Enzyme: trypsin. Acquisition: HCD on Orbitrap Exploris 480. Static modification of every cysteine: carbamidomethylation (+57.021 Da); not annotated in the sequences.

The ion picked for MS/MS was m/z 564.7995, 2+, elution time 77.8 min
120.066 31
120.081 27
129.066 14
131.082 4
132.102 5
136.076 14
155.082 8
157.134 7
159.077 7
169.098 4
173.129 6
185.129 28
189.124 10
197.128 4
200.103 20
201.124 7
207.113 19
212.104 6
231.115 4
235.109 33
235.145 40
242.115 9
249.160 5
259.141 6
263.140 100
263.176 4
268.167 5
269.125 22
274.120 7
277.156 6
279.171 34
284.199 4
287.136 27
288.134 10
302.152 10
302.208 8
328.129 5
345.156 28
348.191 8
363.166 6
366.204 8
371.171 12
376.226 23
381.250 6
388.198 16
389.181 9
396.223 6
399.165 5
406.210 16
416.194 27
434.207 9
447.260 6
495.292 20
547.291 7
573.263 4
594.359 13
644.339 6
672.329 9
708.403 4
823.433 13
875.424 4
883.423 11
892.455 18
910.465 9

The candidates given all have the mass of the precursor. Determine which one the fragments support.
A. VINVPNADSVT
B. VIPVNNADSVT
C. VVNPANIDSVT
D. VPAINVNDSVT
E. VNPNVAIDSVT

Choose D, VPAINVNDSVT. Counting the matched b and y ions gives 4 for A, 4 for B, 4 for C, 9 for D and 4 for E.

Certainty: 99%
Labelled peaks: 120.07 y1+; 197.13 b2+; 268.17 b3+; 381.25 b4+; 495.29 b5+; 594.36 b6+; 708.40 b7+; 823.43 b8+; 910.47 b9+; 201.12 y2-H2O+; 892.46 b9-H2O+